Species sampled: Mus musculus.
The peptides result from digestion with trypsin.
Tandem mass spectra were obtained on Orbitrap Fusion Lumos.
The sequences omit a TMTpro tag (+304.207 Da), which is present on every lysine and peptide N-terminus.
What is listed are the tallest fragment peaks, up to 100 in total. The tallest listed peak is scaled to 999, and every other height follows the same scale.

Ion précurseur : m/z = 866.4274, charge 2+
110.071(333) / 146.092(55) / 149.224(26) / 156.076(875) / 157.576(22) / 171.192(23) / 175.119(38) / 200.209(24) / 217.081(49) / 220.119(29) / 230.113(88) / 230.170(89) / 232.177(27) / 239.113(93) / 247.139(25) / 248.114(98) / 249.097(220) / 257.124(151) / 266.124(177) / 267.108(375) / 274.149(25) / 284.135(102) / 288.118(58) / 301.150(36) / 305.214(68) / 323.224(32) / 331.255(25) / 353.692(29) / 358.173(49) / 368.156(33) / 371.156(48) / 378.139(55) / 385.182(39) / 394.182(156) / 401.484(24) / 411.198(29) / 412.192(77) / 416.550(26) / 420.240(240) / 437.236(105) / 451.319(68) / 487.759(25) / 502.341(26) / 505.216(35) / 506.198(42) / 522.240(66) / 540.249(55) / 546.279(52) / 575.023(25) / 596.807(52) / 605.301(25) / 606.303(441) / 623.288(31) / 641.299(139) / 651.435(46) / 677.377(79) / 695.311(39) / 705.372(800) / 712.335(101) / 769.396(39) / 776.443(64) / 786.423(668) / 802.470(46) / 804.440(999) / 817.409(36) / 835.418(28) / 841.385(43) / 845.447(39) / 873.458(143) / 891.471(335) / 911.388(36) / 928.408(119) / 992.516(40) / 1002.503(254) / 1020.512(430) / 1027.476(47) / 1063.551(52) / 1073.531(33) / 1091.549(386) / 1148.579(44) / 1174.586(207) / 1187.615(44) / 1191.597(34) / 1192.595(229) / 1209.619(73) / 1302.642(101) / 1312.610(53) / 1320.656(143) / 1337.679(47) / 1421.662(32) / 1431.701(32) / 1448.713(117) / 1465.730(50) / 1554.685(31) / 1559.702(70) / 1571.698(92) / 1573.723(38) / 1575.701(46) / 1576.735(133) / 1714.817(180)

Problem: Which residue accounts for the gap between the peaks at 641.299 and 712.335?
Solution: Gap: 71.036 | Match: alanine (A) | Residue mass: 71.037

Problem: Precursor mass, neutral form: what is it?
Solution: 1730.840 Da; that is (m/z − 1.00728) times 2.

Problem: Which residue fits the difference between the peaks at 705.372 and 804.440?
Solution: For a gap of 99.068, the match is valine (V), with residue mass 99.068.

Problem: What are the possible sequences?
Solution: DGEVVSEATQQQH
How sure: firm, 99%

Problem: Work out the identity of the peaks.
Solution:
110.071	immonium H
156.076	y1
217.081	SE internal
230.113	TQ internal
257.124	QQ internal
266.124	y2-H2O
267.108	y2-NH3
284.135	y2
288.118	SEA internal
301.150	ATQ internal
305.214	tag ion
358.173	TQQ internal
385.182	QQQ internal
394.182	y3-H2O
412.192	y3
420.240	b1
522.240	y4-H2O
540.249	y4
606.303	b3
623.288	y5-H2O
641.299	y5
677.377	a4
695.311	y6-NH3
705.372	b4
712.335	y6
776.443	a5
786.423	b5-H2O
804.440	b5
873.458	b6-H2O
891.471	b6
911.388	y8-NH3
928.408	y8
992.516	a7
1002.503	b7-H2O
1020.512	b7
1027.476	y9
1063.551	a8
1073.531	b8-H2O
1091.549	b8
1174.586	b9-H2O
1192.595	b9
1302.642	b10-H2O
1312.610	y12
1320.656	b10
1448.713	b11

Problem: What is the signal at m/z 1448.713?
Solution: m/z 1448.713 is assigned as b11, that is, the first 11 residues (DGEVVSEATQQ), charge 1+.

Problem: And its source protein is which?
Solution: Desmin (Des, P31001), residues 454 to 466.